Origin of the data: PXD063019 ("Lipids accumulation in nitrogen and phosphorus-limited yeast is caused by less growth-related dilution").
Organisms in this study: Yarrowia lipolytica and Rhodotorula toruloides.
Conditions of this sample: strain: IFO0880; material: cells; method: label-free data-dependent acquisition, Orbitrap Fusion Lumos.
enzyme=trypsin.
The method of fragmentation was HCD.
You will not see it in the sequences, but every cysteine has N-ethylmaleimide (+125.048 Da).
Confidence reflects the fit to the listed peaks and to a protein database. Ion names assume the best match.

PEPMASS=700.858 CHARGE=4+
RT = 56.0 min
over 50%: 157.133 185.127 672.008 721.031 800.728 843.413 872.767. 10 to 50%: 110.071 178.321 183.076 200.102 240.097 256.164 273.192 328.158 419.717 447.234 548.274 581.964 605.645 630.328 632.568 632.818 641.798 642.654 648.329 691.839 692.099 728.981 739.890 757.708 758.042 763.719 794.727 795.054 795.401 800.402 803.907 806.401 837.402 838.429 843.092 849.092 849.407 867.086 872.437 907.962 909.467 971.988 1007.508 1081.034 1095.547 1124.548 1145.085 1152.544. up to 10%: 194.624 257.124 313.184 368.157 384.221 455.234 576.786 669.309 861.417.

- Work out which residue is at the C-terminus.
  It is arginine (R).

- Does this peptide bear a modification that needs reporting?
  No.

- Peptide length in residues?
  It has 26 residues.

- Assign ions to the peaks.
  H immonium at 110.071, a2 at 157.133, b2 at 185.127, internal AQ at 200.102, b3 at 256.164, internal QQ at 257.124, internal LAQ at 313.184, b4 at 384.221, y8++ at 419.717, y9++ at 455.234, y10++ at 548.274, y16+++ at 581.964, y17+++ at 605.645, y6 at 630.328, y18+++ at 648.329, y19+++ at 672.008, y20+++ at 721.031, y14++ at 739.890, y21+++ at 763.719, y15-NH3++ at 795.401, y15++ at 803.907, y22+++ at 806.401, y8 at 838.429, y23+++ at 849.092, y16++ at 872.437, y24+++ at 872.767, y17++ at 907.962, y9 at 909.467, y18++ at 971.988, y19++ at 1007.508, y20++ at 1081.034, y10 at 1095.547, y21++ at 1145.085

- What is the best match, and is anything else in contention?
  1. ALAQQQFAQAHQAQALWAHAQAQAGR [0.99]

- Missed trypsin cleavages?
  No missed cleavages.

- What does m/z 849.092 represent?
  The peak at m/z 849.092 is the ion y23+++, which here means the last 23 residues (QQQFAQAHQAQALWAHAQAQAGR), charge 3+.

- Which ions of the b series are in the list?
  b2, b3 and b4.